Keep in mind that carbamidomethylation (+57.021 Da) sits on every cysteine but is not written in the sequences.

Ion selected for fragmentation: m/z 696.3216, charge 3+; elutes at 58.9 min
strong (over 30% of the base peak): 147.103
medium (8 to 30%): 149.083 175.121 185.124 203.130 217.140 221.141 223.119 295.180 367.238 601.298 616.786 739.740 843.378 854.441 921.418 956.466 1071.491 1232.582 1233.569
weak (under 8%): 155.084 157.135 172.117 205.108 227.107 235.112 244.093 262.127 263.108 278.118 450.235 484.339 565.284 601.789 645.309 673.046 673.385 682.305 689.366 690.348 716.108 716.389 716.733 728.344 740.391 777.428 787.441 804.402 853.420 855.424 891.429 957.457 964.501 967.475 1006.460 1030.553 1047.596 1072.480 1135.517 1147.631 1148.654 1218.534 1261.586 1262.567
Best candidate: IAFNYDMPEDSDTYLHR
Confidence: fairly high, 90%
Could also be: none
Modifications: none | Formula: C92H131N23O31S | Calculated mass: 2085.9102 Da | Error: +15.7 ppm | Matched intensity: 10% | Bonds covered: 8 of 16 | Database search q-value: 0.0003 | Protein's organism: Homo sapiens | Cleavage: one end was not made by the enzyme | Order taken from the database: I1-D6, T13-H16
What each peak is: y10(2+) 616.786, y1 175.121, a2 157.135, y8 1006.460, y7 891.429, y11(2+) 682.305, y5 689.366, y6 804.402, y9 1135.517

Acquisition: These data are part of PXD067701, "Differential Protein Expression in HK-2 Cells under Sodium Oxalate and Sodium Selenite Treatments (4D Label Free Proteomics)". organism=Homo sapiens. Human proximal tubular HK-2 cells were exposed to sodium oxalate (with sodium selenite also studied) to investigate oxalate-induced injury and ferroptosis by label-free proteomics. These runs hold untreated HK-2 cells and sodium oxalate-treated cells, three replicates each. Recorded for this sample: strain: HK-2; material: cells; treatment: sodium oxalate. Cleavage enzyme: trypsin. Spectra from Q Exactive, fragmentation method HCD.